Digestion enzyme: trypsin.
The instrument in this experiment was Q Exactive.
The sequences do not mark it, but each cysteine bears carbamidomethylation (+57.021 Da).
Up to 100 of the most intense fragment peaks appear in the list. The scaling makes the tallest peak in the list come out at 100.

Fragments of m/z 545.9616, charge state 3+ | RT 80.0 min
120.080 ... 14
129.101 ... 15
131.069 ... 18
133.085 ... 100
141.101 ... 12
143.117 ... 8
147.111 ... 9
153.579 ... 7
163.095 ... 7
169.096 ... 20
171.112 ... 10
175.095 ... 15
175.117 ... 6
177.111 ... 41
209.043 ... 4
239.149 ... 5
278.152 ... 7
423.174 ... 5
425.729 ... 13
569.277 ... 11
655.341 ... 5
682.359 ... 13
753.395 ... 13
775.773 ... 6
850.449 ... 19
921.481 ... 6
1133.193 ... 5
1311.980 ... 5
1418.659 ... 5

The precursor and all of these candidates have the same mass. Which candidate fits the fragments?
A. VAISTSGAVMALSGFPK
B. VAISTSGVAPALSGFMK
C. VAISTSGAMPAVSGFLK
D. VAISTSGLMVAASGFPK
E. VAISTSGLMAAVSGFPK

Candidate B. b and y ions with a match: 4 for A, 9 for B, 2 for C, 2 for D and 2 for E.

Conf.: 99%
Matched peaks: 147.111 is y1 +K, 278.152 is y2 +M, 569.277 is y5 +SGF, 682.359 is y6 +L, 753.395 is y7 +A, 850.449 is y8 +P, 425.729 is y8(2+), 921.481 is y9 +A, 171.112 is b2 +VA, 129.101 is y1-H2O, 131.069 is y2-NH3(2+), 143.117 is a2, 120.080 is immonium F